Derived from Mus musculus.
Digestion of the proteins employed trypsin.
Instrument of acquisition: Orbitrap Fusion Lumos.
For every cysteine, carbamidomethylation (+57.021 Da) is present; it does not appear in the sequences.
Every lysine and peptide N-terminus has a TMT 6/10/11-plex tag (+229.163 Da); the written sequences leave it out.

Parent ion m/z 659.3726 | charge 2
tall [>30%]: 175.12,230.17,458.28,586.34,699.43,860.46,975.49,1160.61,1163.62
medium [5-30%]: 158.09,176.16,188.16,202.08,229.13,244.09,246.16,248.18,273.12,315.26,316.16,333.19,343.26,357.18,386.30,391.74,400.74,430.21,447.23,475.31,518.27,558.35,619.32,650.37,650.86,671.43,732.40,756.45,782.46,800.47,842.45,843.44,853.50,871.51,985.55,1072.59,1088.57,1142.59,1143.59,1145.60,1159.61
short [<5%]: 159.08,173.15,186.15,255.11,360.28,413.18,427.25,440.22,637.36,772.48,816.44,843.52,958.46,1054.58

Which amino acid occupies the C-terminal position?
Arginine [R].

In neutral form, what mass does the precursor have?
M = (m/z − 1.00728) × 2 = 1316.731 Da.

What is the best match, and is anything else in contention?
LDQLTANSAR
Posterior probability: 99%

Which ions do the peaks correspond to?
158.09 is y1-NH3; 159.08 is internal-SA; 175.12 is y1; 202.08 is internal-NS; 229.13 is y2-NH3; 230.17 is intact tag; 244.09 is internal-DQ; 246.16 is y2; 255.11 is internal-ANS-H2O; 273.12 is internal-ANS; 315.26 is a1; 316.16 is y3-NH3; 333.19 is y3; 343.26 is b1; 357.18 is internal-DQL; 430.21 is y4-NH3; 447.23 is y4; 458.28 is b2; 518.27 is y5; 558.35 is a3; 586.34 is b3; 619.32 is y6; 650.37 is parent-H2O++; 650.86 is parent-NH3++; 671.43 is a4; 699.43 is b4; 732.40 is y7; 772.48 is a5; 782.46 is b5-H2O; 800.47 is b5; 842.45 is y8-H2O; 843.44 is y8-NH3; 843.52 is a6; 853.50 is b6-H2O; 860.46 is y8; 871.51 is b6; 958.46 is y9-NH3; 975.49 is y9; 985.55 is b7; 1054.58 is b8-H2O; 1072.59 is b8

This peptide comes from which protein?
Glial fibrillary acidic protein (Gfap, P03995), residues 124 to 133.

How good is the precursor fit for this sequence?
The calculated value is m/z 659.3698, and the resulting error is +4.2 ppm.

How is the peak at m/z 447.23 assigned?
The peak at m/z 447.23 comes from y4, that is, the last 4 residues (NSAR), charge 1+.